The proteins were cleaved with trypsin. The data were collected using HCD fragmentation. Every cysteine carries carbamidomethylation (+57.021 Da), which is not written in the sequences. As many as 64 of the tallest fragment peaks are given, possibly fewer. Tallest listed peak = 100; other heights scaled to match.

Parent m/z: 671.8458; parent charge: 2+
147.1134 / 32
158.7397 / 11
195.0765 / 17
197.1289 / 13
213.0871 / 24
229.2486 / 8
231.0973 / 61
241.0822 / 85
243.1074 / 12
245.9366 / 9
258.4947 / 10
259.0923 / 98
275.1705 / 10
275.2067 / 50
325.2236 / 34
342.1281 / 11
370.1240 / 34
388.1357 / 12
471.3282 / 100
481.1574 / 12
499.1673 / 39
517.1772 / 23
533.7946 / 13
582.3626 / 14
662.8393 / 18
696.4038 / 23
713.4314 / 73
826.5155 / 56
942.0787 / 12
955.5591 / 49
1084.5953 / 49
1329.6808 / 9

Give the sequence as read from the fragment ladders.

In neutral form, the 2+ precursor at m/z 671.8458 has a mass of 1341.677 Da.

y ladder (C-terminus first), start = water + proton (19.018):
y1 147.1134: +128.0956 = K
y2 275.2067: +128.0933 = K
y4 471.3282: +196.1215 = perhaps P + V (order unknown)
y6 713.4314: +242.1032 = perhaps N + Q (order unknown)
y7 826.5155: +113.0841 = L/I
y8 955.5591: +129.0436 = E
y9 1084.5953: +129.0362 = E
MH+ minus the last y ion: 258.09 = tentatively E + E

From a start of one proton (1.007), the b ions read from the N-terminal end:
b2 259.0923: +258.0850 = tentatively E + E
b3 388.1357: +129.0434 = E
b4 517.1772: +129.0415 = E

From these steps alone: (258.0850 Da)EEL(242.1032 Da)(196.1215 Da)KK. L stands for leucine or isoleucine, which have the same mass.

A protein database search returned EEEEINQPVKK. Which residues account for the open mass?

EE accounts for the 258.0850 gap (calc. 258.085).
NQ accounts for the 242.1032 gap (calc. 242.102).
PV accounts for the 196.1215 gap (calc. 196.121).
Peptide mass: 1341.678 Da (calculated).

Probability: 99%
Labelled peaks: 147.11 y1+, 197.13 int PV, 231.10 a2+, 241.08 b2-H2O+, 243.11 int NQ, 259.09 b2+, 275.21 y2+, 325.22 int PVK, 370.12 b3-H2O+, 388.14 b3+, 471.33 y4+, 499.17 b4-H2O+, 517.18 b4+, 533.79 y9-H2O++, 582.36 y5-NH3+, 662.84 p-H2O++, 696.40 y6-NH3+, 713.43 y6+, 826.52 y7+, 955.56 y8+, 1084.60 y9+